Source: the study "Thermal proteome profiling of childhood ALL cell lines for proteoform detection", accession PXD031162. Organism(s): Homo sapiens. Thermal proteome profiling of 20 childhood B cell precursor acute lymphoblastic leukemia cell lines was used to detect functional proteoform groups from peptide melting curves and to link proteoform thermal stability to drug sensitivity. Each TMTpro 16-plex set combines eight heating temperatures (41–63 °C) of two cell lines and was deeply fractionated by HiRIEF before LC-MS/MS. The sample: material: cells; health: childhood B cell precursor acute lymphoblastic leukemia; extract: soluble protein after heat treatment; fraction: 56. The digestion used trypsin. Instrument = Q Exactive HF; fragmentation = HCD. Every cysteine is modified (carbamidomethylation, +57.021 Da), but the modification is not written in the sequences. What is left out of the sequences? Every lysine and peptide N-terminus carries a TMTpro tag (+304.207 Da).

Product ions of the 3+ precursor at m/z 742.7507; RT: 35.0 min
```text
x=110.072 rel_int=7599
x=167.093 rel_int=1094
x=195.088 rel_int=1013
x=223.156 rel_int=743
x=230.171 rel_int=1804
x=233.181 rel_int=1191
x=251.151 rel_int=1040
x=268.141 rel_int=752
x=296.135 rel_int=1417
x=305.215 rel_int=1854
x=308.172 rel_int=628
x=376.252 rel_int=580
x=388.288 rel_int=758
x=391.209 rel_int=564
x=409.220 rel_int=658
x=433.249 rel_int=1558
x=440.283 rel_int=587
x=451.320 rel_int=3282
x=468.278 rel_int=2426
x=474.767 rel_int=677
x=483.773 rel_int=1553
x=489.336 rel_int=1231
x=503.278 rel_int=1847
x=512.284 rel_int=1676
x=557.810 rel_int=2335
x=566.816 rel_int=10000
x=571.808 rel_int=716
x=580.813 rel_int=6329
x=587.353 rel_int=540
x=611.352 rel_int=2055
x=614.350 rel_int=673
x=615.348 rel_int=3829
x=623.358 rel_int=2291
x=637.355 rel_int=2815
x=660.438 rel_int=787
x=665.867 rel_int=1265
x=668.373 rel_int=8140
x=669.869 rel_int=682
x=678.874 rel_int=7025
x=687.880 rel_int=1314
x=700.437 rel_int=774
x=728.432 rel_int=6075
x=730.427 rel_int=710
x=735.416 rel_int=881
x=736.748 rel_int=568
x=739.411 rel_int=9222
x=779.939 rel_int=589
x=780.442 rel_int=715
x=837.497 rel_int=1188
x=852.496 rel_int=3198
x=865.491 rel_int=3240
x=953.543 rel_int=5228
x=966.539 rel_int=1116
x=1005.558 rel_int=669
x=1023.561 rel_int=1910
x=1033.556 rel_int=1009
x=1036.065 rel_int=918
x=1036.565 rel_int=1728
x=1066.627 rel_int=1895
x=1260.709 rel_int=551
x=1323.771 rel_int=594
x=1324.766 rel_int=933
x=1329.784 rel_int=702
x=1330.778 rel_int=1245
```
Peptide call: YFLHTGHLTIAGCK
Reliability: 0.99
PTMs: only the fixed ones | Monoisotopic mass: 2225.2276 Da | Precursor mass error: +1.2 ppm | Matched intensity: 75% | Bonds covered: 13 of 13 | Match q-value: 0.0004 | Protein's organism: Homo sapiens | Observed mass: 2225.230 Da | Stretches of unproven order: none
Ion assignments: 110.072 -> imm. H, 167.093 -> GH-CO internal, 195.088 -> GH internal, 223.156 -> LH-CO internal, 251.151 -> LH internal, 296.135 -> HTG internal, 305.215 -> tag ion, 308.172 -> GHL internal, 409.220 -> LHTG internal, 433.249 -> b(4)^2+, 440.283 -> a(1), 451.320 -> y(1), 468.278 -> b(1), 474.767 -> b(5)-H2O^2+, 483.773 -> b(5)^2+, 503.278 -> b(6)-H2O^2+, 512.284 -> b(6)^2+, 571.808 -> b(7)-H2O^2+, 580.813 -> b(7)^2+, 587.353 -> a(2), 611.352 -> y(2), 615.348 -> b(2), 637.355 -> b(8)^2+, 668.373 -> y(3), 678.874 -> b(9)-H2O^2+, 687.880 -> b(9)^2+, 700.437 -> a(3), 728.432 -> b(3), 735.416 -> b(10)-H2O^2+, 736.748 -> parent-H2O^3+, 739.411 -> y(4), 779.939 -> b(11)^2+, 780.442 -> b(11)^2+ isotope, 837.497 -> a(4), 852.496 -> y(5), 865.491 -> b(4), 953.543 -> y(6), 966.539 -> b(5), 1005.558 -> b(6)-H2O, 1023.561 -> b(6), 1066.627 -> y(7), 1260.709 -> y(9)